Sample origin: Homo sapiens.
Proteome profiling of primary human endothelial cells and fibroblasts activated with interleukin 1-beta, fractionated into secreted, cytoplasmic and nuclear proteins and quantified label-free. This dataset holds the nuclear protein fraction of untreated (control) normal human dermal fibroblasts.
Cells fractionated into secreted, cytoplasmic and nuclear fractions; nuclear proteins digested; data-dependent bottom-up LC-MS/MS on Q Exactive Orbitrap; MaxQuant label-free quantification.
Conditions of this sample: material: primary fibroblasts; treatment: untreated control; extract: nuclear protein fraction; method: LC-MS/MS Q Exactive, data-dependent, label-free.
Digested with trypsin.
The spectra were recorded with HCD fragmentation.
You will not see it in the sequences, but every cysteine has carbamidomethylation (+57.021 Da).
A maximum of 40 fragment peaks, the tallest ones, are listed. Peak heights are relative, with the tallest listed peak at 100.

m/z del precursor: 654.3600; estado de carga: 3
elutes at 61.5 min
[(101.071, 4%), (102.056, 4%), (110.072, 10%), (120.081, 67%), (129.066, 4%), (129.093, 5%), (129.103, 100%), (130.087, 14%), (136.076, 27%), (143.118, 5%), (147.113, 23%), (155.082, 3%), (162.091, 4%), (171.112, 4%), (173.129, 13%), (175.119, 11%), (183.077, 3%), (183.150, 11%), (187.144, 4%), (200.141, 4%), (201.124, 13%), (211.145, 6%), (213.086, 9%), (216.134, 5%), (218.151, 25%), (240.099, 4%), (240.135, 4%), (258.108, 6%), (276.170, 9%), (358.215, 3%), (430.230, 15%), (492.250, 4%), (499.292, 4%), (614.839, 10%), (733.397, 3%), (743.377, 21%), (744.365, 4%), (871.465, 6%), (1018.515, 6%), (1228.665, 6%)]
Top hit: FSKEQLPIFKAQNPDAK - 0.90
Modified residues: none
Formula: C90H141N23O26
Monoisotopic mass: 1960.0418 Da
Error: +8.3 ppm
Bond coverage: 8 of 16
Species: Homo sapiens
Observed mass: 1960.058 Da
Fragment ions:
ion	m/z
y1-H2O	129.103
immonium F	120.081
y2	218.151
y1	147.113
y7	743.377
y4	430.230
y1-NH3	130.087
y2-NH3	201.124
LP-CO internal	183.150
y11^2	614.839
FK internal	276.170
PD internal	213.086
y9	1018.515
y11	1228.665
EQ internal	258.108
y8	871.465
LP internal	211.145
SK internal	216.134
immonium Q	101.071
b4	492.250
KEQL internal	499.292
EQ-H2O internal	240.099
immonium E	102.056
y2-H2O	200.141
PIF internal	358.215
b6	733.397